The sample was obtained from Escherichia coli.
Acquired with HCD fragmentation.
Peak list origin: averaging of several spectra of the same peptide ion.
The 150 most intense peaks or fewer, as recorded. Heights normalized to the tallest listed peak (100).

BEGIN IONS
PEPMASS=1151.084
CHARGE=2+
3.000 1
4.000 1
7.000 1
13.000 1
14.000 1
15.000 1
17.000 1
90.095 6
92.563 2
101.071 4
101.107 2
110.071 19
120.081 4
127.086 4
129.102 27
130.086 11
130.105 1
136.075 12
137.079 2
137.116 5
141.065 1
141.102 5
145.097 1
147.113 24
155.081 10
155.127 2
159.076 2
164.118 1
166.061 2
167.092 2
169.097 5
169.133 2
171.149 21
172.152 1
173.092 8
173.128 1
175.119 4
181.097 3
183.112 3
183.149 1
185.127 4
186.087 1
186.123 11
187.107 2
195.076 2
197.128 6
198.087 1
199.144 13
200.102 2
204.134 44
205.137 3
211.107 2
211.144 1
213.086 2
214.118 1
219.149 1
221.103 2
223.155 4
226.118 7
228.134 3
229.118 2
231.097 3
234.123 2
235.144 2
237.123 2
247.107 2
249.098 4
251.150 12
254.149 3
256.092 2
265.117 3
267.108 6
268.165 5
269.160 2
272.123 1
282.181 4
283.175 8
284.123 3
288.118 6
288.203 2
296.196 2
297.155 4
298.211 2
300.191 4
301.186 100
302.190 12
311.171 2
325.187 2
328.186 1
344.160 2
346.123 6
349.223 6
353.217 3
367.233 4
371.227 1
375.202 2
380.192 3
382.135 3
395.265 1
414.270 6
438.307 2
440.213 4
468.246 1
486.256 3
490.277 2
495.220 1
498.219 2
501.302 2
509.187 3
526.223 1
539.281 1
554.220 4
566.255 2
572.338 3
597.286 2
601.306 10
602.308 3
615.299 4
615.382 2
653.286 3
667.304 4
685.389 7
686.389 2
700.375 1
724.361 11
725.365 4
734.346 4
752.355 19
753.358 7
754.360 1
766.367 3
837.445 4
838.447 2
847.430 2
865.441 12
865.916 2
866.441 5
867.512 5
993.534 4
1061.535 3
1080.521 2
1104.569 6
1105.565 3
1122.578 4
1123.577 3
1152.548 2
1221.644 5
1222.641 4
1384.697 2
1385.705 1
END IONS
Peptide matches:
#1 VVTADEHLKEVYTEDASLPGK (0.99)
Modifications: none
Bond coverage: 17 of 20
From protein: Protein TraP (traP, P41068)
Organism: Escherichia coli
Peak labels: 301.186 (y3+), 204.134 (y2+), 129.102 (y1-H2O+), 147.113 (y1+), 171.149 (a2+), 752.355 (b7+), 110.071 (imm. H), 199.144 (b2+), 136.075 (imm. Y), 251.150 (int. HL), 302.190 (y3+ 13C), 865.441 (b8+), 186.123 (y2-H2O+), 130.086 (y1-NH3+), 724.361 (a7+), 155.081 (int. PG), 173.092 (int. TA), 283.175 (y3-H2O+), 753.358 (b7+ 13C), 1104.569 (b10-H2O+), 414.270 (y4+), 267.108 (int. EH), 346.123 (int. TED), 288.118 (int. TAD), 866.441 (b8+ 13C), 1221.644 (b11+), 268.165 (int. LPG), 615.299 (b6+), 837.445 (a8+), 300.191 (b3+), 725.365 (a7+ 13C), 1122.578 (b10+), 282.181 (b3-H2O+), 223.155 (int. HL-CO), 1222.641 (b11+ 13C), 127.086 (int. PG-CO), 993.534 (b9+), 249.098 (int. EH-H2O), 734.346 (b7-H2O+), 1123.577 (b10+ 13C), 382.135 (int. DEH), 205.137 (y2+ 13C), 231.097 (int. TE), 1105.565 (b10-H2O+ 13C), 265.117 (int. YT), 380.192 (int. EHL), 509.187 (int. YTED), 353.217 (b4-H2O+), 572.338 (y6+), 486.256 (b5+), 1384.697 (b12+), 159.076 (int. AS), 213.086 (int. TE-H2O), 229.118 (int. EV), 501.302 (y5+), 597.286 (b6-H2O+), 101.107 (imm. K), 838.447 (a8+ 13C), 1080.521 (y10+), 847.430 (b8-H2O+), 211.107 (int. EV-H2O), 187.107 (y2-NH3+), 247.107 (int. YT-H2O), 237.123 (int. YT-CO), 137.079 (imm. Y 13C), 754.360 (b7+ 13C2), 211.144 (int. LP), 495.220 (int. DEHL), 141.065 (int. AS-H2O), 172.152 (a2+ 13C), 1385.705 (b12+ 13C), 183.149 (int. LP-CO), 130.105 (y1-H2O+ 13C), 145.097 (int. TA-CO), 468.246 (b5-H2O+), 371.227 (b4+)